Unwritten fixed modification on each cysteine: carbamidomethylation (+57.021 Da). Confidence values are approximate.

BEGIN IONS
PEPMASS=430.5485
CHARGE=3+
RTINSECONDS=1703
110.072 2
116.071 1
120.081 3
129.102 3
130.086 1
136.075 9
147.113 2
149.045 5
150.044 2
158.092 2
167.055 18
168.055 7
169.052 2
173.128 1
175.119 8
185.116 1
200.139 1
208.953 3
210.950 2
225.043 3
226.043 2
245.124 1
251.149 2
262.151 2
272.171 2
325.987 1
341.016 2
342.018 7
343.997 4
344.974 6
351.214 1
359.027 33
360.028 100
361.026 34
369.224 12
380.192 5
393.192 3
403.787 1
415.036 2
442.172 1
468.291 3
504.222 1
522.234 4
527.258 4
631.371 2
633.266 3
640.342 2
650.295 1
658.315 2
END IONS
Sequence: IHEFLQEMSR - highly likely
Modifications: none; Monoisotopic mass: 1288.6234 Da; Error: +0.2 ppm; Matched intensity: 14%; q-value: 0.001; Measured neutral mass: 1288.624 Da
Assignments: imm(H) 110.072, imm(F) 120.081, y1-NH3 158.092, y1 175.119, y2-NH3 245.124, b2 251.149, y2 262.151, b3 380.192, y3 393.192, y4-H2O 504.222, y4 522.234, b4 527.258, y5-NH3 633.266, b5 640.342, y5 650.295

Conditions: Protease used: trypsin. Spectra were recorded on Q Exactive using HCD fragmentation.